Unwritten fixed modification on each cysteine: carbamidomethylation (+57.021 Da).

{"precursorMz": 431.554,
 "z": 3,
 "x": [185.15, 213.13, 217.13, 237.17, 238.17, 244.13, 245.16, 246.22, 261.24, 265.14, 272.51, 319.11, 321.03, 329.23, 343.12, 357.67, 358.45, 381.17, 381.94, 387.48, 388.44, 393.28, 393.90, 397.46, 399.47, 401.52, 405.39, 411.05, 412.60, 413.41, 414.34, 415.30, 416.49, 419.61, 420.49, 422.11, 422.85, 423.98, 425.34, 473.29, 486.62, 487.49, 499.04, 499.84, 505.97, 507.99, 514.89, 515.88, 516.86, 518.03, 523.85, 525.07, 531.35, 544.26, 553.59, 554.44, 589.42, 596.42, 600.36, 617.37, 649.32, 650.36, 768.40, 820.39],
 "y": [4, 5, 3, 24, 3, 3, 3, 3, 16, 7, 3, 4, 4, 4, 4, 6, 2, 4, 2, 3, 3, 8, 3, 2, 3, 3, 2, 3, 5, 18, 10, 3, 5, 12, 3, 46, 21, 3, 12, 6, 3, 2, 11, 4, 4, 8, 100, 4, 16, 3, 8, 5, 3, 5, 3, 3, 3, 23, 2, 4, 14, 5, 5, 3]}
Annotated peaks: y2+ = 261.24, y4+ = 473.29, y5+ = 544.26, y7++ = 393.28, y9++ = 514.89, y10++ = 596.42, b2+ = 265.14, b7+ = 820.39, b9++ = 516.86, a2+ or y4++ = 237.17, b9-H2O++ or b4+ = 507.99
Sequences that fit:
1. TYNELKAPDNK, near certain
PTMs: none | Chemical formula: C56H89N15O20 | Theoretical neutral mass: 1291.6408 Da | Explained intensity: 41% | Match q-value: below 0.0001 | Precursor neutral mass: 1291.640 Da

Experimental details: Sample from Magallana gigas. Conditions of this sample: material: gill mitochondria; extract: phosphoprotein-enriched mitochondrial proteins. Enzyme used for proteolysis: trypsin. The fragment scans are low resolution (about ±0.5 m/z).